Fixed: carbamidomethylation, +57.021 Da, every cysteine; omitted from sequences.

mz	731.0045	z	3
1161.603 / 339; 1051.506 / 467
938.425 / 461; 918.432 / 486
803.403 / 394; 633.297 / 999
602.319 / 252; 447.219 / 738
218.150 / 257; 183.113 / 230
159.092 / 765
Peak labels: y5 633.297, W immonium 159.092, y4 447.219, y8 918.432, y7 803.403, y2 218.150
Suggested sequence: GKTPDQSDLAEMDGLWNDAK (prob. 90%)
Modifications: none | Calculated mass: 2189.9899 Da | Precursor mass error: +0.8 ppm | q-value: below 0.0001 | Organism: Caulobacter vibrioides | Order not shown by the fragments: G1-M12, G14-L15, N17-D18, A19-K20

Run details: Material from Caulobacter vibrioides was analysed. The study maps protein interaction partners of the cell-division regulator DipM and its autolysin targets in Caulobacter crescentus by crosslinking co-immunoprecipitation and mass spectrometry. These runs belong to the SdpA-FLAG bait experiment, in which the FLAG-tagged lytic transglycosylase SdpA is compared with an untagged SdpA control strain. Conditions of this sample: strain: NA1000 derivative; material: cells; extract: anti-FLAG co-immunoprecipitation after formaldehyde crosslinking. The enzyme used for digestion was trypsin. For these measurements the instrument was Q Exactive Plus and fragmentation was done by HCD.